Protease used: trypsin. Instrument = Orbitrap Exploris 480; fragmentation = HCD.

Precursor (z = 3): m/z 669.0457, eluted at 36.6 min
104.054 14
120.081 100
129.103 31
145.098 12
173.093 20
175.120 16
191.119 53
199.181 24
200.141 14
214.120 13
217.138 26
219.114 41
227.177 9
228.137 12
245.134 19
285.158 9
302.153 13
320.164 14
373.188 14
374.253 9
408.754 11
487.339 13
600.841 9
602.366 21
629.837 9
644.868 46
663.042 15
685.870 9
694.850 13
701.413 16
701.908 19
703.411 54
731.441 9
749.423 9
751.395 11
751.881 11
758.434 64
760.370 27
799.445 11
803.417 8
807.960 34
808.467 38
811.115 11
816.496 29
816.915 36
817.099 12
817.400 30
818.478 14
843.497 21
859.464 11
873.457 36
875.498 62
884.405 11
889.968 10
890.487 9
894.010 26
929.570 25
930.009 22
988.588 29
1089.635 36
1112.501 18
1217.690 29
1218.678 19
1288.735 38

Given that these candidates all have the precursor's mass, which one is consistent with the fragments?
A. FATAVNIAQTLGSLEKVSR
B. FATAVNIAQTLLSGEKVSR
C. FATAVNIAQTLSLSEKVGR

Answer: A
b and y ions that find a matching peak: 16 for A, 14 for B and 14 for C.

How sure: 99%
Assignments: imm(F) (120.081); internal AT-CO (145.098); internal AT (173.093); y1 (175.120); a2 (191.119); internal NI-CO (200.141); internal VN (214.120); b2 (219.114); internal NI (228.137); internal AVN (285.158); b3-H2O (302.153); b3 (320.164); b4-H2O (373.188); y11-NH3++ (600.841); y12++ (644.868); parent-H2O+++ (663.042); y13++ (701.413); y6 (731.441); y14-H2O++ (749.423); y14++ (758.434); y15-NH3++ (799.445); y15++ (807.960); y15++ isotope (808.467); y7 (818.478); y16++ (843.497); y8 (875.498); y17++ (894.010); y9 (988.588); y10 (1089.635); y11 (1217.690); y12 (1288.735)
Probably mixed in: MLMTKDDLTRDQALLLLTDLAKR, charge 4, m/z 669.38; its peaks: b2 (245.134); y3 (374.253); y4 (487.339); y5 (602.366); y6 (703.411); y7 (816.496)